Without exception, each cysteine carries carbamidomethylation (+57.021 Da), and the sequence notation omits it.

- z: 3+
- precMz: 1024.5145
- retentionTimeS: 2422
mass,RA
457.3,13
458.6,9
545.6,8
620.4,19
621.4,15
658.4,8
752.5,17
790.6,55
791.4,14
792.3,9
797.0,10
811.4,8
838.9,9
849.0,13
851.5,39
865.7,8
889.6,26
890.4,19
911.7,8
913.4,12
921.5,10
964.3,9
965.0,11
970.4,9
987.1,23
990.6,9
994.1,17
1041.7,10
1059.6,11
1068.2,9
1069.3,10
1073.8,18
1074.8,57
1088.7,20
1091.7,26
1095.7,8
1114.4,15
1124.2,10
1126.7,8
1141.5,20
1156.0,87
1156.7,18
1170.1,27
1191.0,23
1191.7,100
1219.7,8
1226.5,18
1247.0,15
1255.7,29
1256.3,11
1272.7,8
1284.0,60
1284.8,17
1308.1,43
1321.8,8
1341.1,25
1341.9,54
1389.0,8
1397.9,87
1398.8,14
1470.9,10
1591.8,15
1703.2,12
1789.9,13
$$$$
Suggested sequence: IYLDGQAYTTQ[+0.9840]DADRIEQ[+0.9840]VVGLYPNVK
Match probability: 75%
Lower-ranked matches: IYLDGQ[+0.9840]AYTTQDADRIEQ[+0.9840]VVGLYPNVK [10%]; anything else [15%]
Protein match: Protein transporter, outer bacterial membrane secretin (Secretin) family (MXAN_3106, Q1D7R4); Measured neutral mass: 3070.522 Da
Fragment ions (first sequence): {"1191.7": "y21++", "1397.9": "y25++", "1156.0": "y20++", "1284.0": "y23++", "1074.8": "y19++", "790.6": "y7+", "1341.9": "y24++", "1308.1": "b23++", "851.5": "y15++", "1255.7": "b11+ or y22++", "1170.1": "b21++", "889.6": "y8+", "987.1": "y26+++", "1141.5": "b20++", "620.4": "y5+", "890.4": "y8+ 13C", "1226.5": "b22++", "791.4": "y7+ 13C", "457.3": "y4+", "913.4": "b16++", "1470.9": "y26-H2O++", "1389.0": "y25-H2O++", "1126.7": "b10+"}

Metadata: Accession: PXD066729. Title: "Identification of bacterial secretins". Conditions of this sample: organism: Myxococcus xanthus; strain: DK1622; material: cell envelope. Digestion protease: trypsin. Fragmentation: CID; instrument: LTQ Orbitrap Elite. Expect fragment mass errors of up to 0.5 m/z.